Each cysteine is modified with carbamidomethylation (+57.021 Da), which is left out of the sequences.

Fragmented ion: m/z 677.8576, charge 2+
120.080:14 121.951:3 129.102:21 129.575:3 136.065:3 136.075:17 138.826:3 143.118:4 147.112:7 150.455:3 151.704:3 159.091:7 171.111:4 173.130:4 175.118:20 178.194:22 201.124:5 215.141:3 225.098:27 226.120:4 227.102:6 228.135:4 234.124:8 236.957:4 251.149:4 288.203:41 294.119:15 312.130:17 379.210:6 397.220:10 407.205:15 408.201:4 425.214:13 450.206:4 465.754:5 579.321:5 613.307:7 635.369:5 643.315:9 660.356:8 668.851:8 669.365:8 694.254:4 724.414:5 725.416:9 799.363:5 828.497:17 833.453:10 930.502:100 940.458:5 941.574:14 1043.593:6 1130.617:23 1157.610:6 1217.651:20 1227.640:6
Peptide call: HSSIPPLGYDLR (0.99)
Elemental formula: C61H95N17O18 | Mass error: -2.5 ppm | Explained intensity: 59% | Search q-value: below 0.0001 | Protein match: Peroxisomal succinyl-coenzyme A thioesterase (ACOT4, Q8N9L9) | Location: 269-280 | Measured neutral mass: 1353.701 Da | Stretches of unproven order: P6-D10
Peak labels: [(175.118, "y1 +R"), (288.203, "y2 +L"), (833.453, "y7"), (930.502, "y8 +P"), (465.754, "y8++"), (1043.593, "y9 +I"), (1130.617, "y10 +S"), (1217.651, "y11 +S"), (225.098, "b2 +HS"), (312.130, "b3 +S"), (425.214, "b4 +I"), (294.119, "b3-H2O"), (407.205, "b4-H2O"), (397.220, "a4"), (668.851, "p-H2O++"), (143.118, "LG-CO internal"), (171.111, "LG internal"), (173.130, "SI-CO internal"), (201.124, "SI internal"), (136.075, "immonium Y")]

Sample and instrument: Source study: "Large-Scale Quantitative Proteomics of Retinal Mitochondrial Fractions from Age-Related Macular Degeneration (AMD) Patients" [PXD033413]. Taxon: Homo sapiens. The sample: material: retinal pigment epithelium, organelle-enriched fraction; clinical group: early AMD (Minnesota Grading System stage 2). Protease for the digest: trypsin. The data come from Orbitrap Fusion Lumos.